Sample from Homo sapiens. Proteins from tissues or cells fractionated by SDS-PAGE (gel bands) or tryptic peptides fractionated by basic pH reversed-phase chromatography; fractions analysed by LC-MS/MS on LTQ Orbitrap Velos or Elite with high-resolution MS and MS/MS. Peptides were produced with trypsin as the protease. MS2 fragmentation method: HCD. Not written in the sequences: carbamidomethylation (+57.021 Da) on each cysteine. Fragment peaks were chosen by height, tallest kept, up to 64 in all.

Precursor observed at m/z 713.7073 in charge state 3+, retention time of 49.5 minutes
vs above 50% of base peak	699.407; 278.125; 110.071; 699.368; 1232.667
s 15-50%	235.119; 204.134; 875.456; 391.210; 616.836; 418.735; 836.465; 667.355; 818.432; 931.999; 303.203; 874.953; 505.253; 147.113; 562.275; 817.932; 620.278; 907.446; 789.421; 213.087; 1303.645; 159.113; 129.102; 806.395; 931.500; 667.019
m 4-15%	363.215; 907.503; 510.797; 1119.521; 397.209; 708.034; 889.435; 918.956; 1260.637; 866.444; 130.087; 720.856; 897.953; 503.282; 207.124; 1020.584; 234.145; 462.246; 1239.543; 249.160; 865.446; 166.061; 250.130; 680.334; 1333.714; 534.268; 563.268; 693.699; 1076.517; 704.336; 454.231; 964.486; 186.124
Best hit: (+43.01)-PHINGPFTPDLAHPVAEVGK (0.99)
Molecular formula: C97H147N27O28; Error: +4.3 ppm; Matched intensity: 83%; Precursor neutral mass: 2138.100 Da
Fragment ions: H immonium at 110.071, y_1-H2O at 129.102, y_1-NH3 at 130.087, y_1 at 147.113, y_2-H2O at 186.124, y_2 at 204.134, int(HP-CO) at 207.124, int(PD) at 213.087, int(HP) at 235.119, a_2 at 250.130, b_2 at 278.125, y_3 at 303.203, a_3 at 363.215, b_3 at 391.210, int(PDLA) at 397.209, y_8++ at 418.735, y_5 at 503.282, b_4 at 505.253, y_10++ at 510.797, int(PDLAH) at 534.268, b_5 at 562.275, y_12++ at 616.836, y_19+++ at 667.019, y_13++ at 667.355, y_7 at 699.407, p-NH3+++ at 708.034, b_13++ at 720.856, y_15++ at 789.421, b_7 at 806.395, y_16++ at 817.932, y_16++ iso1 at 818.432, y_8 at 836.465, y_17-NH3++ at 866.444, y_17++ at 874.953, y_17++ iso1 at 875.456, b_8-H2O at 889.435, b_8 at 907.446, y_9 at 907.503, b_17++ at 918.956, y_18++ at 931.500, y_18++ iso1 at 931.999, y_10 at 1020.584, b_10 at 1119.521, y_12 at 1232.667, b_12 at 1303.645, y_13 at 1333.714